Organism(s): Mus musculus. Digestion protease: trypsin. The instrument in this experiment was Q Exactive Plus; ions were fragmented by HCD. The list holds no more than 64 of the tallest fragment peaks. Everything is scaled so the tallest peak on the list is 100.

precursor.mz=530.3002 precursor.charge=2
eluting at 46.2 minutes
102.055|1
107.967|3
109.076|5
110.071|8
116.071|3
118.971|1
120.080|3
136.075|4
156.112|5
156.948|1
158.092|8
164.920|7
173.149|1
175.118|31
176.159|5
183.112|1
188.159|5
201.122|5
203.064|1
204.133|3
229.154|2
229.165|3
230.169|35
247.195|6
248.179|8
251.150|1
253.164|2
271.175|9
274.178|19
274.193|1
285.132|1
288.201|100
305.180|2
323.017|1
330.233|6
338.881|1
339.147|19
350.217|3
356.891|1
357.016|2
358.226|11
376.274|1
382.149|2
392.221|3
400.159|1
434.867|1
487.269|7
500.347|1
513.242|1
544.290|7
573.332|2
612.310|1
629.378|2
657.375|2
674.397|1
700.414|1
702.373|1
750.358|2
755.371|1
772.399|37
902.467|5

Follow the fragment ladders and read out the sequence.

The uncharged mass of the precursor at m/z 530.3002 (2+) is 1058.586 Da.

y ions read from the C-terminal end; the starting point is water plus a proton (19.018):
y1 175.118: +156.100 = R
y2 288.201: +113.083 = L/I
y? 573.332: +285.131 = a gap (could be E + R, or V + W, in either order)
y? 702.373: +129.041 = E
How far from the last y ion to MH+? 357.22 = Q with the terminal +229.16

b ions read from the N-terminal end; the starting point is a proton (1.007):
b1 358.226: +357.219 = Q with the terminal +229.16
b2 487.269: +129.043 = E
b3 544.290: +57.021 = G
b4 657.375: +113.085 = L/I
b5 772.399: +115.024 = D
From the last b ion to the whole peptide (MH+, less water): 269.18 = a gap (could be L/I + R, in either order)

The assignment is (+229.16)-QEGLDLR, and calculation gives its mass as 1058.592 Da. Telling L from I takes more than these masses.

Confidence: 95%
Ions assigned:
102.055 → Imm-E
158.092 → y(1)-NH3
175.118 → y(1)
230.169 → tag ion
271.175 → y(2)-NH3
288.201 → y(2)
330.233 → a(1)
358.226 → b(1)
487.269 → b(2)
544.290 → b(3)
573.332 → y(5)
629.378 → a(4)
657.375 → b(4)
702.373 → y(6)
755.371 → b(5)-NH3
772.399 → b(5)